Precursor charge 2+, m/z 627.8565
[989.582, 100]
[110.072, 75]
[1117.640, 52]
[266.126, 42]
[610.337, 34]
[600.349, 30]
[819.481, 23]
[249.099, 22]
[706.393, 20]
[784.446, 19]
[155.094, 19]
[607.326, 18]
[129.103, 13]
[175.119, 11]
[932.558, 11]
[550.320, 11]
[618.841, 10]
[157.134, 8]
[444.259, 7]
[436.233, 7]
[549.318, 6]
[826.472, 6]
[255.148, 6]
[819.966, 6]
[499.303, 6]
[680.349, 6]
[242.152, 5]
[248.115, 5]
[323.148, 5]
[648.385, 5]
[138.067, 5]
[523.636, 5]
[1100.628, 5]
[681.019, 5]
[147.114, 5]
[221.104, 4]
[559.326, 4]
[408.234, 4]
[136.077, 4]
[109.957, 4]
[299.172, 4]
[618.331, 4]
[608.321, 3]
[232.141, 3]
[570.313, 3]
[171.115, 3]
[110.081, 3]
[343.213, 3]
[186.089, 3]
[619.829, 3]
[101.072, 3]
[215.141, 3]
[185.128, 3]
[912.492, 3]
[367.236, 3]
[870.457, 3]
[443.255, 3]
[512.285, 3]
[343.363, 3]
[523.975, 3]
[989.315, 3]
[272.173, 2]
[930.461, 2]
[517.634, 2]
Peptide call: HQGLLVYTAPR (confidence 99%)
Chemical formula: C57H91N17O15; Monoisotopic mass: 1253.6881 Da; Error: +8.3 ppm; Share of listed intensity explained: 67%; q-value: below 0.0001; From protein: 23S rRNA (Guanosine-2'-O-)-methyltransferase RlmB (DEACI_0724, A0A8S0Y1X7); Observed mass: 1253.698 Da
Ions assigned: 989.582 y9 | 110.072 imm H | 1117.640 y10 | 266.126 b2 | 819.481 y7 | 249.099 b2-NH3 | 706.393 y6 | 607.326 y5 | 175.119 y1 | 932.558 y8 | 550.320 y10-H2O++ | 618.841 parent-H2O++ | 444.259 y4 | 436.233 b4 | 549.318 b5 | 255.148 y2-NH3 | 248.115 b2-H2O | 323.148 b3 | 648.385 b6 | 1100.628 y10-NH3 | 559.326 y10++ | 136.077 imm Y | 299.172 int(QGL) | 171.115 int(GL) | 343.213 y3 | 186.089 int(QG) | 101.072 imm Q | 912.492 b8 | 272.173 y2

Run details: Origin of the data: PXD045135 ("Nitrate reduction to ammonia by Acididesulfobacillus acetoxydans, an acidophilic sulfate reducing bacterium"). This one is from Acididesulfobacillus acetoxydans. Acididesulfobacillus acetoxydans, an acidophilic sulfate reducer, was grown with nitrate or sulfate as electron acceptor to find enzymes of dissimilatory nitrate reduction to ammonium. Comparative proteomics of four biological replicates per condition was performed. Sample conditions: strain: DSM 29876; material: cells; medium: anoxic basal medium with glycerol and yeast extract; time: mid-exponential phase; treatment: nitrate as electron acceptor (20 mM nitrate). Cleaved with trypsin. MS/MS on Orbitrap Exploris 480, fragmentation by HCD.